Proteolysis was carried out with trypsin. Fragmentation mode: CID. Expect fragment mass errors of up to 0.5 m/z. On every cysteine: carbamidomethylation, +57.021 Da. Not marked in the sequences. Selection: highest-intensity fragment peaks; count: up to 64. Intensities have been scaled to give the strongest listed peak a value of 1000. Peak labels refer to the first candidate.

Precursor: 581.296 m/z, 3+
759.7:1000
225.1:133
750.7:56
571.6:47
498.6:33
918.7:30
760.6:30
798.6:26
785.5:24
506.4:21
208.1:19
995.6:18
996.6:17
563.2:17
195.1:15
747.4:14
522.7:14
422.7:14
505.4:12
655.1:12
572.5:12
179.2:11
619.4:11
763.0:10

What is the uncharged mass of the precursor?
Mass (neutral) 1740.866 Da, computed as (m/z − 1.00728) × 3.

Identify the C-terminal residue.
The residue is lysine (K).

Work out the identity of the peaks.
{"y7": 785.5, "y9 +PL": 995.6, "y9++": 498.6, "y10++ +F": 571.6, "y13++ +PMF": 759.7, "b2 +SH": 225.1, "b14++": 798.6, "y13-H2O++": 750.7}

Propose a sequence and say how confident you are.
SHPMFFPLSEHTIAK [99%]

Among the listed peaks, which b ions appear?
b2 and b14.

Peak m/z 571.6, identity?
m/z 571.6 is y10++: the last 10 residues (FPLSEHTIAK), charge 2+.